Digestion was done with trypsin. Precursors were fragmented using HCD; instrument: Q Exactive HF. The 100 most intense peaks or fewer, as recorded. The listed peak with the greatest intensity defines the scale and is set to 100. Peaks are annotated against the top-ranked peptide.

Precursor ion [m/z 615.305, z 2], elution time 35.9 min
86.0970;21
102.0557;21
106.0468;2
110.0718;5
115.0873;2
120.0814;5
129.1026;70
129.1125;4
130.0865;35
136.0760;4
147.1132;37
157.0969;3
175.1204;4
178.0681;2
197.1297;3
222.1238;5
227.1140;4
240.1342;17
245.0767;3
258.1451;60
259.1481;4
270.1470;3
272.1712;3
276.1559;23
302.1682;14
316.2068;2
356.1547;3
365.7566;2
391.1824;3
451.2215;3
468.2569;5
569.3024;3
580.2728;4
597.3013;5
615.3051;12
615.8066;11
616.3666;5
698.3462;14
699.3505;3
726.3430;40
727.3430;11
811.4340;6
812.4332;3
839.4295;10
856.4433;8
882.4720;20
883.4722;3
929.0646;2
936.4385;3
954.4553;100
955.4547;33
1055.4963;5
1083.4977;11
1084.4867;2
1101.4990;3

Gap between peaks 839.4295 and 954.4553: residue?
The gap equals 115.0258 and corresponds to aspartate (D), which has a residue mass of 115.0269.

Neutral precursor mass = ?
It is 1228.595 Da, since (m/z − 1.00728) × 2 gives that value.

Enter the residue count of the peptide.
Residue count: 10.

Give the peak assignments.
- 86.0970: L/I immonium
- 102.0557: E immonium
- 129.1026: y1-H2O
- 129.1125: R immonium
- 130.0865: y1-NH3
- 147.1132: y1
- 197.1297: a2
- 245.0767: int DE
- 258.1451: y2-H2O
- 259.1481: y2-H2O isotope
- 276.1559: y2
- 391.1824: y3
- 451.2215: y7-NH3 2+
- 468.2569: b4
- 569.3024: a5
- 580.2728: b5-NH3
- 597.3013: b5
- 615.3051: precursor 2+
- 615.8066: precursor 2+ isotope
- 698.3462: a6
- 699.3505: a6 isotope
- 726.3430: b6
- 727.3430: b6 isotope
- 811.4340: a7
- 812.4332: a7 isotope
- 839.4295: b7
- 936.4385: b8-H2O
- 954.4553: b8
- 955.4547: b8 isotope
- 1055.4963: a9
- 1083.4977: b9

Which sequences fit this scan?
* [-17.0265]-QLSREELDEK: 0.99

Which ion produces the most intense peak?
The ion b8 accounts for m/z 954.4553: the first 8 residues (QLSREELD), charge 1+.

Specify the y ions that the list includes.
y1, y2 and y3.

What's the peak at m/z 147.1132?
At m/z 147.1132 the ion is y1, which denotes the last residue (K), charge 1+.

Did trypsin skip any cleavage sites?
Uncut after R4; total 1.